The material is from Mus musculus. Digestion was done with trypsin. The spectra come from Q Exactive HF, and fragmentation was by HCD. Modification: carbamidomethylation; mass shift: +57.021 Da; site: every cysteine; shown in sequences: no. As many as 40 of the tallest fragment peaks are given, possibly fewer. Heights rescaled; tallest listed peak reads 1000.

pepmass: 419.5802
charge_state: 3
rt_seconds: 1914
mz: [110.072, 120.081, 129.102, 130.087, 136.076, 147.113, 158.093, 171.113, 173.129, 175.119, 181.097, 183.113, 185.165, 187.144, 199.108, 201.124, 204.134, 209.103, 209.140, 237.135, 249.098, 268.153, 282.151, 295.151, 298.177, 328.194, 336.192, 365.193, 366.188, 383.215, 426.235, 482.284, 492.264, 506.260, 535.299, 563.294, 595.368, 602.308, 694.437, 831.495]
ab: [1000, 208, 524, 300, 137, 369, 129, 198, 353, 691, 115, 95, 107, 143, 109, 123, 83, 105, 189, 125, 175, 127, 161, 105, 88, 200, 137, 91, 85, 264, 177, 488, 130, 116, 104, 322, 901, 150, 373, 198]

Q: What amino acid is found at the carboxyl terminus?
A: Arginine, i.e. R.

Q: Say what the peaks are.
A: 175.12 is y1; 383.22 is y3; 482.28 is y4; 595.37 is y5; 694.44 is y6; 831.50 is y7; 199.11 is b2; 298.18 is b3; 426.24 is b4; 563.29 is b5; 282.15 is b5²⁺; 158.09 is y1-NH3; 295.15 is y2-NH3; 366.19 is y3-NH3; 181.10 is b2-H2O; 171.11 is a2; 535.30 is a5; 173.13 is int TV-CO; 183.11 is int TV-H2O; 201.12 is int TV; 209.10 is int AH; 209.14 is int HV-CO; 237.14 is int HV; 365.19 is int VQH; 110.07 is H immonium

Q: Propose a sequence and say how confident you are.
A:
1) PTVQHVLVAHR 99%

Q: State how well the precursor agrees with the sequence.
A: The mass error is +3.0 ppm, as the calculated m/z is 419.5789.

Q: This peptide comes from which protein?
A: Acetyl-coenzyme A synthetase 2-like, mitochondrial (Acss1, Q99NB1), residues 236 to 246.

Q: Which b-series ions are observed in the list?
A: b2, b3, b4 and b5.

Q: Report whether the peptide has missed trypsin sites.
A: Zero.